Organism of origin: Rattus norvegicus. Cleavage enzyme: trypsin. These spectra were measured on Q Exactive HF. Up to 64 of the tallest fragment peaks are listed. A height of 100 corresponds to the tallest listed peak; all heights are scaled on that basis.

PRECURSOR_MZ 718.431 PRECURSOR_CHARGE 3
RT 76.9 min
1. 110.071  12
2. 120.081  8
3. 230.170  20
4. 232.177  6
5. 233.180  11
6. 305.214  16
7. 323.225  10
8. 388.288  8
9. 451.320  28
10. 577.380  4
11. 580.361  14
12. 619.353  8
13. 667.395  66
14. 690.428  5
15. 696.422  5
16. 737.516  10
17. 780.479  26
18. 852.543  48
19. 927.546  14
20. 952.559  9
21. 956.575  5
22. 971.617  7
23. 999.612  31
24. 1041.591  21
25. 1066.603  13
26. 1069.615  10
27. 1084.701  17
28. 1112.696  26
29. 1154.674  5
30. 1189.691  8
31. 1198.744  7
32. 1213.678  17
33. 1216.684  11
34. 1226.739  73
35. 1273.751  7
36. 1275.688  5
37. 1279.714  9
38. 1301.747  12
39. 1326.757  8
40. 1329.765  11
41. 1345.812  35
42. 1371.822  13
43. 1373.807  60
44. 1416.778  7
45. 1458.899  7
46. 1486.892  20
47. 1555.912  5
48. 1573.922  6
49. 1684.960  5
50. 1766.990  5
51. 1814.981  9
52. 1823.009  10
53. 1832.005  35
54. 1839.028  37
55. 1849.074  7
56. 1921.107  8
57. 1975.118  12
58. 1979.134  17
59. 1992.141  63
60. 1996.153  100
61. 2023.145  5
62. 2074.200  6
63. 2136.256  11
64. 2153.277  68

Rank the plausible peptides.
(+304.21)-K(+304.21)DFINFISEK(+304.21)
Assignment confidence: 0.99

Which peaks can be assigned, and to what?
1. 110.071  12 n/a
2. 120.081  8 imm F
3. 230.170  20 n/a
4. 232.177  6 n/a
5. 233.180  11 n/a
6. 305.214  16 tag ion
7. 323.225  10 n/a
8. 388.288  8 n/a
9. 451.320  28 y1
10. 577.380  4 n/a
11. 580.361  14 y2
12. 619.353  8 n/a
13. 667.395  66 y3
14. 690.428  5 n/a
15. 696.422  5 n/a
16. 737.516  10 b1
17. 780.479  26 y4
18. 852.543  48 b2
19. 927.546  14 y5
20. 952.559  9 n/a
21. 956.575  5 n/a
22. 971.617  7 a3
23. 999.612  31 b3
24. 1041.591  21 y6
25. 1066.603  13 n/a
26. 1069.615  10 n/a
27. 1084.701  17 a4
28. 1112.696  26 b4
29. 1154.674  5 y7
30. 1189.691  8 n/a
31. 1198.744  7 a5
32. 1213.678  17 n/a
33. 1216.684  11 n/a
34. 1226.739  73 b5
35. 1273.751  7 n/a
36. 1275.688  5 n/a
37. 1279.714  9 n/a
38. 1301.747  12 y8
39. 1326.757  8 n/a
40. 1329.765  11 n/a
41. 1345.812  35 a6
42. 1371.822  13 n/a
43. 1373.807  60 b6
44. 1416.778  7 y9
45. 1458.899  7 a7
46. 1486.892  20 b7
47. 1555.912  5 b8-H2O
48. 1573.922  6 b8
49. 1684.960  5 b9-H2O
50. 1766.990  5 n/a
51. 1814.981  9 n/a
52. 1823.009  10 n/a
53. 1832.005  35 n/a
54. 1839.028  37 n/a
55. 1849.074  7 n/a
56. 1921.107  8 n/a
57. 1975.118  12 n/a
58. 1979.134  17 n/a
59. 1992.141  63 n/a
60. 1996.153  100 n/a
61. 2023.145  5 n/a
62. 2074.200  6 n/a
63. 2136.256  11 n/a
64. 2153.277  68 p